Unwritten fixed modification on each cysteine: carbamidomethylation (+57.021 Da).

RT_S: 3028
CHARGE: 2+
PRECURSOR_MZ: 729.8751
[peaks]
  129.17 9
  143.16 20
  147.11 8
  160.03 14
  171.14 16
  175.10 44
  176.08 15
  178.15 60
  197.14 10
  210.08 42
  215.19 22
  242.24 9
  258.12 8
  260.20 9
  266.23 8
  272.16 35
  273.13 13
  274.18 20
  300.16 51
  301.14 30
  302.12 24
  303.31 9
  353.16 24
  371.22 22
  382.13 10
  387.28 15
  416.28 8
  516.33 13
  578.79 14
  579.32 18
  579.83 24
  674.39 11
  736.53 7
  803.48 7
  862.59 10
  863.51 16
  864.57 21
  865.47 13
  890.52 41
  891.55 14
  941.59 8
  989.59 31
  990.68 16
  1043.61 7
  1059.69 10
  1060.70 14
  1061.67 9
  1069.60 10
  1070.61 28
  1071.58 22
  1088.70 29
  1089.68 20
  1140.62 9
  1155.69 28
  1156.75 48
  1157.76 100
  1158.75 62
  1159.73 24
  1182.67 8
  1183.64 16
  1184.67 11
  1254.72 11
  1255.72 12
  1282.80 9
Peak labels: {"y1": 175.10, "y3": 416.28, "y5": 674.39, "y6": 803.48, "y7": 890.52, "y8": 989.59, "y9": 1088.70, "b3": 371.22, "b9": 1043.61, "b10": 1156.75, "y9-H2O": 1070.61, "b3-H2O": 353.16, "a2": 215.19, "y7 isotope": 891.55, "y8 isotope": 990.68, "y9-H2O isotope": 1071.58, "y9 isotope": 1089.68}
Possible identities: {"EIQVVSEEELQR": "99%"}
Modifications: none
Elemental formula: C61H103N17O24
Theoretical neutral mass: 1457.7362 Da
Mass error: -0.4 ppm
Matched intensity: 30%
Bonds covered: 8 of 11
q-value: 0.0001
Measured neutral mass: 1457.736 Da

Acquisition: Protein cleavage by trypsin. Fragmentation was done with HCD. Low-resolution MS/MS; allow 0.5 m/z on fragment masses.